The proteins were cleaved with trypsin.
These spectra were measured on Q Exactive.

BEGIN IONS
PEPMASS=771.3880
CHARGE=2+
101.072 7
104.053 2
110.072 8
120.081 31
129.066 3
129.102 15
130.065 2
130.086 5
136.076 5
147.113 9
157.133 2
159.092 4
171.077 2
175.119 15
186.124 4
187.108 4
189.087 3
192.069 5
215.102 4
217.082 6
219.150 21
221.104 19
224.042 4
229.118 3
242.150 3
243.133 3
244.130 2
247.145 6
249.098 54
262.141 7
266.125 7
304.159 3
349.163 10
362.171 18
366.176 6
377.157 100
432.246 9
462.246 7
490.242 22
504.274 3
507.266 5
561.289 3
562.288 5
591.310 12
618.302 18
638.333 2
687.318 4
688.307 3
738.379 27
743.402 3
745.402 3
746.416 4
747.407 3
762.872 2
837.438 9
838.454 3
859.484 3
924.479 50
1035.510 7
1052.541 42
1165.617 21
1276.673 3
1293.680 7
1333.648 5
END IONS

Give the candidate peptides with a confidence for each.
1) [Gln->pyro-Glu]-QHQLQSVFSSLER [firm]

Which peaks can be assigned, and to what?
y1: 175.119
y2: 304.159
y4: 504.274
y5: 591.310
y6: 738.379
y8: 924.479
y9: 1052.541
y10: 1165.617
y11: 1293.680
b2: 249.098
b3: 377.157
b4: 490.242
b5: 618.302
y9-NH3: 1035.510
y11-H2O++: 638.333
b6-H2O: 687.318
b6-NH3: 688.307
a2: 221.104
a3: 349.163
a4: 462.246
prec-NH3++: 762.872
int(SV): 187.108
int(VF-CO): 219.150
int(QL): 242.150
int(LE): 243.133
int(VF): 247.145
int(HQ): 266.125
int(HQLQ): 507.266
imm(Q): 101.072
imm(H): 110.072
imm(F): 120.081

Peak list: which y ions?
y1, y2, y4, y5, y6, y8, y9, y10 and y11.

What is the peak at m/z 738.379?
You are looking at y6 at m/z 738.379, which corresponds to the last 6 residues (FSSLER), charge 1+.

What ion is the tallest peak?
m/z 377.157 represents b3, namely the first 3 residues (QHQ), charge 1+.

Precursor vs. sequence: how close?
Theoretical m/z = 771.3890, thus error = -1.3 ppm.